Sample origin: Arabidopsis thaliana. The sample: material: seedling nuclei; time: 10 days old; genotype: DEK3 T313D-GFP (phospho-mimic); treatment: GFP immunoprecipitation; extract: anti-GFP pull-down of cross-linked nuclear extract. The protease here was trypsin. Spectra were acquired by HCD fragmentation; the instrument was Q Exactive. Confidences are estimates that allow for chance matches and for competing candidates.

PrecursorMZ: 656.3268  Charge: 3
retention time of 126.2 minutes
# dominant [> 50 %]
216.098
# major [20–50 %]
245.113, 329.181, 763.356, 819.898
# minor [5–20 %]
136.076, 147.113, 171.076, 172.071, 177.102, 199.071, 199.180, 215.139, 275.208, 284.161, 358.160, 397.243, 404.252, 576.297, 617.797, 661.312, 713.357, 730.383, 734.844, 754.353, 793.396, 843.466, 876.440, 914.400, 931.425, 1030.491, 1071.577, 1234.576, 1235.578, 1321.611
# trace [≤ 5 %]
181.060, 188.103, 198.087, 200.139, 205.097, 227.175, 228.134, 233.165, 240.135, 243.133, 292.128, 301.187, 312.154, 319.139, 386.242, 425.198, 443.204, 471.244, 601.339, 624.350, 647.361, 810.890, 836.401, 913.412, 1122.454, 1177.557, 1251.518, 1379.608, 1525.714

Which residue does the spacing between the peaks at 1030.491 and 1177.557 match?
The gap amounts to 147.066; the matching residue is phenylalanine (F) at residue mass 147.068.

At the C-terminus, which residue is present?
Lysine, symbol K.

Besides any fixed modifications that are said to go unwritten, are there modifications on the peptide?
Yes, as follows: dioxidation on W11.

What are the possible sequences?
* TNILGFSGFVW[+31.9898]HGDEKK (fairly high, 90%)

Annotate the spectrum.
147.113: y1 | 177.102: internal-GF-CO | 188.103: a2 | 198.087: b2-H2O | 199.071: b2-NH3 | 199.180: internal-IL-CO | 200.139: internal-NI-CO | 205.097: internal-GF | 216.098: b2 | 227.175: internal-IL | 228.134: internal-NI | 275.208: y2 | 292.128: internal-GFS | 301.187: a3 | 312.154: b3-NH3 | 329.181: b3 | 386.242: y3-H2O | 404.252: y3 | 576.297: y5 | 617.797: y10(2+) | 661.312: y11(2+) | 713.357: y6 | 734.844: y12(2+) | 754.353: y13-H2O(2+) | 763.356: y13(2+) | 810.890: y14-H2O(2+) | 819.898: y14(2+) | 876.440: y15(2+) | 913.412: y7-H2O | 914.400: y7-NH3 | 931.425: y7 | 1030.491: y8 | 1177.557: y9 | 1234.576: y10 | 1235.578: y10+i | 1321.611: y11 | 1525.714: y13